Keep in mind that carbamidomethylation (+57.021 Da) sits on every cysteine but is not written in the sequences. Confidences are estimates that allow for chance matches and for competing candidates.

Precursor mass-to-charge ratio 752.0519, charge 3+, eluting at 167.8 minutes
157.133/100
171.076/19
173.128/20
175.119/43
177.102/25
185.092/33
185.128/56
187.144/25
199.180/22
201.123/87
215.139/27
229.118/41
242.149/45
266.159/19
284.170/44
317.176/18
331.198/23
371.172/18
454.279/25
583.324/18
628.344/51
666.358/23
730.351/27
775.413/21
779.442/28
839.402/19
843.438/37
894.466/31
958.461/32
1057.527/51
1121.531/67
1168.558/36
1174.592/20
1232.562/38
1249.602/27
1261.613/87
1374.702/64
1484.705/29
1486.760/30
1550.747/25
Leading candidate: ALGFTTLSTLQYDLM[Oxidation]EGIHK (confidence 0.99)
Chemical formula: C101H160N24O32S; Calculated mass: 2253.1351 Da; Precursor error: -0.6 ppm; Share of listed intensity explained: 50%; Backbone bonds with an ion: 11 of 19; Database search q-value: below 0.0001; Precursor neutral mass: 2253.134 Da; Order not fixed by the main ion series: A1-L2, F4-L7, S8-L10, G17-I18, H19-K20
Peaks accounted for:
284.17: y2
454.28: y4
583.32: y5
730.35: y6
843.44: y7
958.46: y8
1121.53: y9
1249.60: y10
1550.75: y13
185.13: b2
242.15: b3
266.16: y2-18
666.36: y6-64
779.44: y7-64
894.47: y8-64
1057.53: y9-64
1232.56: y10-17
1486.76: y13-64
157.13: a2

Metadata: The sample was sourced from Schistosoma mansoni. Sample details: material: male posterior third (back end); time: adult, 45 days after mouse infection; sex: male. Proteolysis was carried out with trypsin.